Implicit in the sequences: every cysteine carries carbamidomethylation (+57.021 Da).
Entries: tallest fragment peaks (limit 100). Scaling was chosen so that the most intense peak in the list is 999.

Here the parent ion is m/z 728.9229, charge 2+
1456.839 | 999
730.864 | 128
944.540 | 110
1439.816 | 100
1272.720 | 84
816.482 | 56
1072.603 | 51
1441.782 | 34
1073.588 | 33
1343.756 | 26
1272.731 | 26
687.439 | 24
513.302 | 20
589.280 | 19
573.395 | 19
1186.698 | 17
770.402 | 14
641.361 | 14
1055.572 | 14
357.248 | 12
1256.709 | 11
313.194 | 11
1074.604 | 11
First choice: LASLQQENK(+86.04)VLK
Certainty: fairly high, 90%
Modifications: hydroxyisobutyrylation on K9
Chemical formula: C64H113N17O21
Monoisotopic mass: 1455.8297 Da
Error: +1.1 ppm
Cleavages seen: 7 of 11
Taxon: Mus musculus
Peaks accounted for: y4 573.40, y5 +N 687.44, y6 +E 816.48, y7 +Q 944.54, y8 +Q 1072.60, y10 +SL 1272.72, y11 +A 1343.76, b5 513.30, b6 +Q 641.36, b7 +E 770.40, y8-NH3 1055.57, parent 1456.84

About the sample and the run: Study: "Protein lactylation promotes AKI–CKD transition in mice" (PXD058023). Sampled organism(s): Mus musculus. Recorded for this sample: material: kidney. The digesting enzyme was trypsin. For these measurements the instrument was timsTOF Pro. Charge deconvolution was applied to those fragments whose charge was readable.